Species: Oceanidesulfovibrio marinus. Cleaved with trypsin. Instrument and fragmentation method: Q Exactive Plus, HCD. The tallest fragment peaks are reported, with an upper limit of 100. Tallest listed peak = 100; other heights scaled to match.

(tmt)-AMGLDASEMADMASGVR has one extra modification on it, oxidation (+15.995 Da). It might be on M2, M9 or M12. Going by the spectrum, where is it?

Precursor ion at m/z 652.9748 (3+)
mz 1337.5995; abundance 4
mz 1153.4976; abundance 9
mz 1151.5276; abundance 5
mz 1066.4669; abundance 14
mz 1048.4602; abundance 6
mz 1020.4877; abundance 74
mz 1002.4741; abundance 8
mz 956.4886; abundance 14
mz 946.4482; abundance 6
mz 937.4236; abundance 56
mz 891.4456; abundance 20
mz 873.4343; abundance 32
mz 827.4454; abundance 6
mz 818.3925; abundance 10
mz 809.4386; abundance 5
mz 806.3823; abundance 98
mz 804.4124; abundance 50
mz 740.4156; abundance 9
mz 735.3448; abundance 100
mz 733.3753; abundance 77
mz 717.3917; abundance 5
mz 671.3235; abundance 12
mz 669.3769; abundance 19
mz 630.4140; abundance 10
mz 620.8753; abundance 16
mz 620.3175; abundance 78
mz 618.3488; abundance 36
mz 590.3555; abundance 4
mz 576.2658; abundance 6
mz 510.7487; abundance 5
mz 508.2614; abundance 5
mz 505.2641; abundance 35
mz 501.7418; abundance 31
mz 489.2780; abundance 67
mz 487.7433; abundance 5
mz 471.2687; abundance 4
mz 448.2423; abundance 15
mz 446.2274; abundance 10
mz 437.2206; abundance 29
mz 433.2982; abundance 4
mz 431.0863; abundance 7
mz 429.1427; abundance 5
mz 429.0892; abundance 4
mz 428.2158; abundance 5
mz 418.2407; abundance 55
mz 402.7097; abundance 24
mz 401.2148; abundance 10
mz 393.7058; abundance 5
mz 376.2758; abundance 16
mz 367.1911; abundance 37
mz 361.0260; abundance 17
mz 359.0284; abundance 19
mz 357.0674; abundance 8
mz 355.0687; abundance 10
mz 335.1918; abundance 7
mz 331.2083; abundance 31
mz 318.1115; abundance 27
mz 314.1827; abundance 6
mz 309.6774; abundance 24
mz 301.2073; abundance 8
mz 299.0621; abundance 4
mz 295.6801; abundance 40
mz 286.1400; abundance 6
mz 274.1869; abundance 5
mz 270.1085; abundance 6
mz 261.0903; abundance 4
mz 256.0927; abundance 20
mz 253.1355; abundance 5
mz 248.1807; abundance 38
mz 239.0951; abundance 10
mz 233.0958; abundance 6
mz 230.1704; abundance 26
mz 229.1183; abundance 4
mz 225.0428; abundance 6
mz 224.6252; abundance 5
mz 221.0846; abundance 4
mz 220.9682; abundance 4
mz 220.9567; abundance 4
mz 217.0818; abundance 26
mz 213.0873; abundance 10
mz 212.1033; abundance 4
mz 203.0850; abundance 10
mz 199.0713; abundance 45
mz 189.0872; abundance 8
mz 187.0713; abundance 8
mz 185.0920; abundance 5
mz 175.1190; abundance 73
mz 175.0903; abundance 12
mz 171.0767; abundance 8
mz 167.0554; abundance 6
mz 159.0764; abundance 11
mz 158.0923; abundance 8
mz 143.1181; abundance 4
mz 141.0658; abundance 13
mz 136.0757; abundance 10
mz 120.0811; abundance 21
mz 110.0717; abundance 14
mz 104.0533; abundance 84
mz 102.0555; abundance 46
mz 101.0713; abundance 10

b5 at 733.3753, y9 at 937.4236 and b8 at 1020.4877 can be explained by M2 but not by M9. M2, not M12, is consistent with y6 at 620.3175, y7 at 735.3448 and y8 at 806.3823. site: M2 | peptide: (tmt)-AM(ox)GLDASEMADMASGVR.

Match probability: 0.99
What each peak is: 175.1190 y1; 274.1869 y2; 331.2083 y3; 418.2407 y4; 489.2780 y5; 620.3175 y6; 735.3448 y7; 806.3823 y8; 937.4236 y9; 1066.4669 y10; 1153.4976 y11; 301.2073 b1; 448.2423 b2; 505.2641 b3; 618.3488 b4; 733.3753 b5; 804.4124 b6; 891.4456 b7; 1020.4877 b8; 1151.5276 b9; 1337.5995 b11; 158.0923 y1-17; 314.1827 y3-17; 401.2148 y4-17; 471.2687 y5-18; 1048.4602 y10-18; 669.3769 b5-64; 740.4156 b6-64; 827.4454 b7-64; 873.4343 b7-18; 956.4886 b8-64; 1002.4741 b8-18; 590.3555 a4; 141.0658 int AS-18; 159.0764 int AS; 175.0903 int MA-28; 187.0713 int DA; 189.0872 int SE-28; 199.0713 int SE-18; 203.0850 int MA; 217.0818 int SE; 229.1183 int LD; 233.0958 int EM-28; 261.0903 int EM; 286.1400 int GLD; 318.1115 int MAD; 102.0555 imm(E); 104.0533 imm(M); 230.1704 intact tag